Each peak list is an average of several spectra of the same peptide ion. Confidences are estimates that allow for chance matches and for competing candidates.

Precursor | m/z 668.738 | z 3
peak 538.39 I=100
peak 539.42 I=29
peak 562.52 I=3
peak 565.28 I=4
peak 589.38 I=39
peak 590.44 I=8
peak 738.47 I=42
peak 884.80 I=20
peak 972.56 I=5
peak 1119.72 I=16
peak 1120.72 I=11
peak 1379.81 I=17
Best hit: [+304.2054]-SFIAPVISFLSSK[+304.2054] (confident)
Calculated mass: 2003.1917 Da
Source protein: Probable glucan endo-1,3-beta-glucosidase BG3 (BG3, F4J270)
Position in protein: 181-193
Residues whose order the peaks leave open: S1-I7, S12-K13
What each peak is:
peak 538.39 I=100 y2
peak 539.42 I=29 ?
peak 562.52 I=3 ?
peak 565.28 I=4 ?
peak 589.38 I=39 ?
peak 590.44 I=8 ?
peak 738.47 I=42 y4
peak 884.80 I=20 ?
peak 972.56 I=5 y6
peak 1119.72 I=16 b8
peak 1120.72 I=11 b8 M+1
peak 1379.81 I=17 b10

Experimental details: Derived from Arabidopsis thaliana. Fragmentation: CID. MS2 resolution: low (0.5 m/z tolerance).